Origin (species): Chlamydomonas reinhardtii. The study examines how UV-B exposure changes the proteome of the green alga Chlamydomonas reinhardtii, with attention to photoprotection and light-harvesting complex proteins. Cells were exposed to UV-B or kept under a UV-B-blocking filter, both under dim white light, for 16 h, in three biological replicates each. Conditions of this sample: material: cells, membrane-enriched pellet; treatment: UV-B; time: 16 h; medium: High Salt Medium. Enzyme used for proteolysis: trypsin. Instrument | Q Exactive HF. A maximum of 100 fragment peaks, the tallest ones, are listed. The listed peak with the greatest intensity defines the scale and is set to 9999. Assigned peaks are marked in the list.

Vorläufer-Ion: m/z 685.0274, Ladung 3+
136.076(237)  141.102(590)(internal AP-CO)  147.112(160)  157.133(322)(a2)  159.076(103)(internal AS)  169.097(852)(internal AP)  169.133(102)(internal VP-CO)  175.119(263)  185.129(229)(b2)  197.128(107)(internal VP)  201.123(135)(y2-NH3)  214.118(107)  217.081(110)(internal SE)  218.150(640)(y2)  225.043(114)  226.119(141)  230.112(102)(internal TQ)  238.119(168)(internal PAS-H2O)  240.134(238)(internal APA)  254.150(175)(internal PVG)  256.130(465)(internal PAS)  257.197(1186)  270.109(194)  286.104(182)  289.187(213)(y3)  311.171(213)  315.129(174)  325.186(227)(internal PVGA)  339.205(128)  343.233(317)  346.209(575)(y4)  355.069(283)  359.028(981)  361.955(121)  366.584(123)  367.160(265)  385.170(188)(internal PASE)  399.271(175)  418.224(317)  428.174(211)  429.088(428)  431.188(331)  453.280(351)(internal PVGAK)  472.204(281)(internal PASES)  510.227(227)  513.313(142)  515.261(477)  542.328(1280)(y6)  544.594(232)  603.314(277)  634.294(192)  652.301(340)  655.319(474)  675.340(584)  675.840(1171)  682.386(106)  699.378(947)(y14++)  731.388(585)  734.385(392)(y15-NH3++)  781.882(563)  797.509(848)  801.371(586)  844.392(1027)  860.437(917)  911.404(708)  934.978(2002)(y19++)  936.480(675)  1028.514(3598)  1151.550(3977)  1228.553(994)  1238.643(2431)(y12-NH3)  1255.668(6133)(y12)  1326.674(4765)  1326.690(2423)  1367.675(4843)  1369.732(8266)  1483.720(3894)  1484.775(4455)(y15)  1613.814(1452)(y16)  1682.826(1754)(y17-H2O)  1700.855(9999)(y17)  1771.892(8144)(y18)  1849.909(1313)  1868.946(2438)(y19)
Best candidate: LAPASESAANTQDRVPVGAKA - very strong, 99%
Mods: none
Monoisotopic mass: 2052.0600 Da
Precursor error: +0.2 ppm
Bonds covered: 11 of 20
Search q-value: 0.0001
From protein: Cyanobacterial-type MPBQ/MSBQ methyltransferase (CHLRE_14g624350v5, Q6WEE4)
Location: 405-425
Protein's organism: Chlamydomonas reinhardtii